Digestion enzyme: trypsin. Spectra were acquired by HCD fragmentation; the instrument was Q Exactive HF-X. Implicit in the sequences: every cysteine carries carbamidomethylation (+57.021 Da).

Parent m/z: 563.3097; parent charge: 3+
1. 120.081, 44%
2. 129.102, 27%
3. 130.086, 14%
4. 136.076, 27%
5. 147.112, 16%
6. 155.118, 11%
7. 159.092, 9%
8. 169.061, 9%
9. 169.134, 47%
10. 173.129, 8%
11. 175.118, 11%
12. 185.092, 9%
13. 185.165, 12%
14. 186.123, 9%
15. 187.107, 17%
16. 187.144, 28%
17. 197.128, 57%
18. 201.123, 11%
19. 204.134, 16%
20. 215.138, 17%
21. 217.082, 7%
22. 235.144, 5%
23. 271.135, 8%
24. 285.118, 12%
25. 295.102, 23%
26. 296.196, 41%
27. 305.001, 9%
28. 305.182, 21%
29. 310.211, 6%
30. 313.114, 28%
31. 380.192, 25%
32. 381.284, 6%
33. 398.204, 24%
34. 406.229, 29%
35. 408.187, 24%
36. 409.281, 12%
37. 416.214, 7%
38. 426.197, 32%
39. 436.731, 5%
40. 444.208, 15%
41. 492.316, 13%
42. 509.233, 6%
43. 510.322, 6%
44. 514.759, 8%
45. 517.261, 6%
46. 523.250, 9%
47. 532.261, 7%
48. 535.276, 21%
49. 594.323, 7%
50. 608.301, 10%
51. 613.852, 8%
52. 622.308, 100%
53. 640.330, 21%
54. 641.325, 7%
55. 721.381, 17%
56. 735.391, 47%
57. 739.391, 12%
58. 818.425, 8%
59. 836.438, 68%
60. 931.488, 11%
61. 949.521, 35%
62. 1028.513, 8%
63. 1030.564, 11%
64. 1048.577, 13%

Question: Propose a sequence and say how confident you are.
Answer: EGGSIPVVLTLSETTGK - very strong, 99%

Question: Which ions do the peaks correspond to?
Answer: y1-H2O = 129.102, y1-NH3 = 130.086, y1 = 147.112, b2-H2O = 169.061, int. PV-CO = 169.134, int. SI-CO = 173.129, y2-H2O = 186.123, y2-NH3 = 187.107, int. LT-CO = 187.144, int. PV = 197.128, int. SI = 201.123, y2 = 204.134, int. LT = 215.138, int. SE = 217.082, int. PVV = 296.196, y3 = 305.182, int. IPV = 310.211, b4-H2O = 313.114, y4 = 406.229, int. IPVV = 409.281, a5 = 416.214, b5-H2O = 426.197, b5 = 444.208, y5-H2O = 517.261, b6-H2O = 523.250, y5 = 535.276, y12-H2O++ = 613.852, y6 = 622.308, b7 = 640.330, b8-H2O = 721.381, y7 = 735.391, b8 = 739.391, y8-H2O = 818.425, y8 = 836.438, y9 = 949.521, y10-H2O = 1030.564, y10 = 1048.577

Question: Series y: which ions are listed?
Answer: y1, y2, y3, y4, y5, y6, y7, y8, y9 and y10.